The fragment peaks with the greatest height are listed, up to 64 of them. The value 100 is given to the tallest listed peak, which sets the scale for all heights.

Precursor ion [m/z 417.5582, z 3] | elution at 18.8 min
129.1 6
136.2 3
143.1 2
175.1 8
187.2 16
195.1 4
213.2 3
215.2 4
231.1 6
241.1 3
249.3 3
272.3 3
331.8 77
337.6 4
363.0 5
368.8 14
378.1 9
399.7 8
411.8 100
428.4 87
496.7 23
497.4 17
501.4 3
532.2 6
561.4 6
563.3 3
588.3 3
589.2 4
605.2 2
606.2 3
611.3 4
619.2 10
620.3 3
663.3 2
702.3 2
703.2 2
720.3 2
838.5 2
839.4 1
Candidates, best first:
1. EEHGGLIRSPR [99%]
Modifications: none
Molecular formula: C52H87N19O17
Theoretical neutral mass: 1249.6527 Da
Explained intensity: 75%
Backbone bonds with an ion: 7 of 10
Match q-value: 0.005
Organism: Mus musculus
Neutral mass: 1249.653 Da
Order not shown by the fragments: G5-I7, R8-S9
Fragment matches: 175.1 = y1 | 231.1 = a2 | 241.1 = b2-H2O | 272.3 = y2 | 331.8 = y9^3+ | 368.8 = b7^2+ | 378.1 = b3-H2O | 399.7 = y7^2+ | 411.8 = parent-H2O^3+ | 428.4 = y8^2+ | 496.7 = y9^2+ | 561.4 = y10^2+ | 605.2 = b6-H2O

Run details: The biological material was derived from Mus musculus. The protein sample was treated with trypsin for digestion. MS2 spectra: HCD, acquired on Orbitrap Fusion. MS2 resolution: low (0.5 m/z tolerance).